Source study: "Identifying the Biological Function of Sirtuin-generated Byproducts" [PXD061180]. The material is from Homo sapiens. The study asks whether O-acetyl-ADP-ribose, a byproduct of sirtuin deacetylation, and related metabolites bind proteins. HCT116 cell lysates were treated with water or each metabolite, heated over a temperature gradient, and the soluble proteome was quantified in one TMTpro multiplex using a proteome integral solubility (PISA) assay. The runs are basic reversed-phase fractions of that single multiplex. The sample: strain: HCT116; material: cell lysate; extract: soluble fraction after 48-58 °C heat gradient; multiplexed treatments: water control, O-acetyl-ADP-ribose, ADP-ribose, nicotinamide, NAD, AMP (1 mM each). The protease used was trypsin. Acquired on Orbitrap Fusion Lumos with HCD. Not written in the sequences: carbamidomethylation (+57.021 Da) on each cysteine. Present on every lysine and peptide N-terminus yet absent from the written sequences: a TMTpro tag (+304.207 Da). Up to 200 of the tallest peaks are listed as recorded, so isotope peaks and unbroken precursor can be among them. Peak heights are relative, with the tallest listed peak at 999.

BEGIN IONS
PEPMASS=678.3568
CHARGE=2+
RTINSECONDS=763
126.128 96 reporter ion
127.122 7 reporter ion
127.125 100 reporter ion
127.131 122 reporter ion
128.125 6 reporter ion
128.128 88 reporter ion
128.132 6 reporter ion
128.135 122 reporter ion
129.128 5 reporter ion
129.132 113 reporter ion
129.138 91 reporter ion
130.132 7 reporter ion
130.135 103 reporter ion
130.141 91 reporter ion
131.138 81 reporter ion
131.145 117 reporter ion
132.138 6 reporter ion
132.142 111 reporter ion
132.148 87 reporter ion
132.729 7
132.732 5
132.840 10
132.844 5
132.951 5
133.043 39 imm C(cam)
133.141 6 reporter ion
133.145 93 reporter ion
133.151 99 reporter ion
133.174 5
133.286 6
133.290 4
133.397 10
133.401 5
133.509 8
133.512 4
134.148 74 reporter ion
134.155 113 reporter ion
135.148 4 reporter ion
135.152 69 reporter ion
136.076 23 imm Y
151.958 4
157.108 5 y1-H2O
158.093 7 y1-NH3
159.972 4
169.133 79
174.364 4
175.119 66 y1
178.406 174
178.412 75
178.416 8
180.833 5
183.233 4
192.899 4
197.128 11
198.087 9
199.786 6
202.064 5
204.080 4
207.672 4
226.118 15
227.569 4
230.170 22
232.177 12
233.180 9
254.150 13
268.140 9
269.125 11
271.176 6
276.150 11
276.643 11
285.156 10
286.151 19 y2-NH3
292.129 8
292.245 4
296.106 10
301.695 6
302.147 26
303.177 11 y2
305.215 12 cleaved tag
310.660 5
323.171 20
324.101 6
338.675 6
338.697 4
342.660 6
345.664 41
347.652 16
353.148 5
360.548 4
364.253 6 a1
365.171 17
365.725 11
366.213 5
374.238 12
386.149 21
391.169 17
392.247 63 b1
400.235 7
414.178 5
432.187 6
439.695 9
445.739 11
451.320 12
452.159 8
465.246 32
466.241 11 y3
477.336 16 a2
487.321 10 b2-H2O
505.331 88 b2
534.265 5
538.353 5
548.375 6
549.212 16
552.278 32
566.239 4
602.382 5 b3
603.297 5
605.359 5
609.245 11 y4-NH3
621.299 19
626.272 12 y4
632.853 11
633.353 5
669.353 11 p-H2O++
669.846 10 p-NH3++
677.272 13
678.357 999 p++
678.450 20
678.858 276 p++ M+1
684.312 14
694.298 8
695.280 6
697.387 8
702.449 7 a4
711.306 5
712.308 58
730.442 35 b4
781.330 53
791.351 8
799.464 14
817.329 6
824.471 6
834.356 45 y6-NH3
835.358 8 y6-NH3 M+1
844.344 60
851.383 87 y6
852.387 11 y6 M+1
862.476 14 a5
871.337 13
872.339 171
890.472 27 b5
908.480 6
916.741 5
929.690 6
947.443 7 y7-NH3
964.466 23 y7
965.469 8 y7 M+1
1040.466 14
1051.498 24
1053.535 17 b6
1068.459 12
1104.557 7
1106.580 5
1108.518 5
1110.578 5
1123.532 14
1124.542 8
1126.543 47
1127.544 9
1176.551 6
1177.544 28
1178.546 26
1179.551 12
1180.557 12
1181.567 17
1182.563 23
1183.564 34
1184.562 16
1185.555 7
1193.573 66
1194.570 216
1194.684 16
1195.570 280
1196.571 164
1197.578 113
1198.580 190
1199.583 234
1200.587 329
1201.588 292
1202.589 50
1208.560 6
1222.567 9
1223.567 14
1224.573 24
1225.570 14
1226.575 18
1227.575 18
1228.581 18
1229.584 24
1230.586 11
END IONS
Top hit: SLPQCYQR, probability 0.99
PTMs: only the fixed ones; Elemental formula: C52[13C]7H95N15[15N]2O17S; Monoisotopic mass: 1354.6988 Da; Error: +0.2 ppm; Bonds covered: 7 of 7; Protein match: Zinc transporter 7 (SLC30A7, Q8NEW0); Location: 304-311; Observed mass: 1354.699 Da; Residues whose order the peaks leave open: none